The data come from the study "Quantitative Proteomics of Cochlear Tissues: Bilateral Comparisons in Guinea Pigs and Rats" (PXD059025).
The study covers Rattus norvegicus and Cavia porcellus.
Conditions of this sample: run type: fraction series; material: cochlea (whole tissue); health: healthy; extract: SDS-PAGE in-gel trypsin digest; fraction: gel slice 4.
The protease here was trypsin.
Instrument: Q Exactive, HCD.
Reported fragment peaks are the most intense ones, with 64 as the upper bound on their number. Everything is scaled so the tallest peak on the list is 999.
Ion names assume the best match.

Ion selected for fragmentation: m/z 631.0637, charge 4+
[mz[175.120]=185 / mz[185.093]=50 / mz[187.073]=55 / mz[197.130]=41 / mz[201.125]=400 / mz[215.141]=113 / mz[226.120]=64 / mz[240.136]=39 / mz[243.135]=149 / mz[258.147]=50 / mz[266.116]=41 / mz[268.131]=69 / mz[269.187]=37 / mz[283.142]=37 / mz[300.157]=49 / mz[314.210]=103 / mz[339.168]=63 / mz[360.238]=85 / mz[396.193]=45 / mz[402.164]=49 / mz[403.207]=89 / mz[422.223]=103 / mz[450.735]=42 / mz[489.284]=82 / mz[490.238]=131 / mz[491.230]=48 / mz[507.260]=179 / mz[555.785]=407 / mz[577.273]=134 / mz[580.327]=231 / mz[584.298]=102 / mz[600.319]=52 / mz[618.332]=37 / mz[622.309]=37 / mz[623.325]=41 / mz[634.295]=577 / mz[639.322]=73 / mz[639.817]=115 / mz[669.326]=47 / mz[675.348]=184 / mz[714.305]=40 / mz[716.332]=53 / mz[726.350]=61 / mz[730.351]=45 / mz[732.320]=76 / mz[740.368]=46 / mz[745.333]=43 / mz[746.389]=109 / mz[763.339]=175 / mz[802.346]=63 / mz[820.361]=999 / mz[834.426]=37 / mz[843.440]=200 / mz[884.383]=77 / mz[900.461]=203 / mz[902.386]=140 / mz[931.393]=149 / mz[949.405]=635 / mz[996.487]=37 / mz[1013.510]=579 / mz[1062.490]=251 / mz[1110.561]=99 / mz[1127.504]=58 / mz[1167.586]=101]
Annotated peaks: 175.120 y(1) +R | 360.238 y(3) +GK | 489.284 y(4) +E | 618.332 y(5) +E | 675.348 y(6) +G | 746.389 y(7) +A | 843.440 y(8) +P | 422.223 y(8)++ | 900.461 y(9) +G | 450.735 y(9)++ | 1013.510 y(10) +P(ox) | 507.260 y(10)++ | 1110.561 y(11) +P | 555.785 y(11)++ | 1167.586 y(12) +G | 584.298 y(12)++ | 996.487 y(21)++ | 402.164 b(5) | 716.332 b(8) +KGE | 1127.504 b(13) | 600.319 y(5)-H2O | 639.322 y(13)-H2O++ | 639.817 y(13)-NH3++ | 226.120 int. GPA | 268.131 int. GPP(ox) | 283.142 int. QGP | 339.168 int. P(ox)GPA | 396.193 int. QGPP(ox)
Putative peptide: GDTGAKGEP(ox)GP(ox)AGVQGPP(ox)GPAGEEGKR [0.45]
Precursor neutral mass: 2520.226 Da